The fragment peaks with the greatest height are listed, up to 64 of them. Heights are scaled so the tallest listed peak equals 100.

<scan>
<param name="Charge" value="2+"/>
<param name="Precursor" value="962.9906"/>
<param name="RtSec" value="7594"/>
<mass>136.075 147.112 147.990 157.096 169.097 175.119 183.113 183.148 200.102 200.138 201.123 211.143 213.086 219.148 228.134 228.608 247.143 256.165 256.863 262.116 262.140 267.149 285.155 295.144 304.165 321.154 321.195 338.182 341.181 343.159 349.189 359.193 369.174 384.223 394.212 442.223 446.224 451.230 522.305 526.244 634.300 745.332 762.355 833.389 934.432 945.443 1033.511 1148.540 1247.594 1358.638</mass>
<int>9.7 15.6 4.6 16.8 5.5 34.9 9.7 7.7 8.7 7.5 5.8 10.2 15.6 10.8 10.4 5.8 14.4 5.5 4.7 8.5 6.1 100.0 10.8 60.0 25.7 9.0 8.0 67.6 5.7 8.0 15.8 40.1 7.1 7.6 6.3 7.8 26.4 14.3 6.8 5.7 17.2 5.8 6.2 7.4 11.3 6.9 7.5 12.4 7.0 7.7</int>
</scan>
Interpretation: FFVGVQVDVTAQSTSPDK
ID confidence: 99%
Mods: none
Formula: C86H133N21O29
Calculated monoisotopic mass: 1923.9578 Da
Intensity explained: 69%
Bonds covered: 14 of 17
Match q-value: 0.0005
Protein's organism: Chlamydomonas reinhardtii
Residues whose order the peaks leave open: V5-Q6, S13-T14
Ions assigned: y(1) (147.112), int. VG (157.096), int. VT-H2O (183.113), int. AQ (200.102), int. VQ-CO (200.138), int. VT (201.123), int. PD (213.086), int. FV-CO (219.148), int. VQ (228.134), int. FV (247.143), int. VGV (256.165), y(2) (262.140), a(2) (267.149), int. GVQ (285.155), b(2) (295.144), int. FVG (304.165), y(3)-H2O (341.181), int. QVD (343.159), y(3) (359.193), int. VGVQ (384.223), b(3) (394.212), y(4) (446.224), b(4) (451.230), y(6) (634.300), y(7)-NH3 (745.332), y(7) (762.355), y(8) (833.389), y(9) (934.432), y(10) (1033.511), y(11) (1148.540), y(12) (1247.594), y(13)-NH3 (1358.638)

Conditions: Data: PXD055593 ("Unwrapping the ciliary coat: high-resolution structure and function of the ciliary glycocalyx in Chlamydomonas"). Organism: Chlamydomonas reinhardtii. Protease for the digest: trypsin. Which instrument and fragmentation? Q Exactive HF and HCD.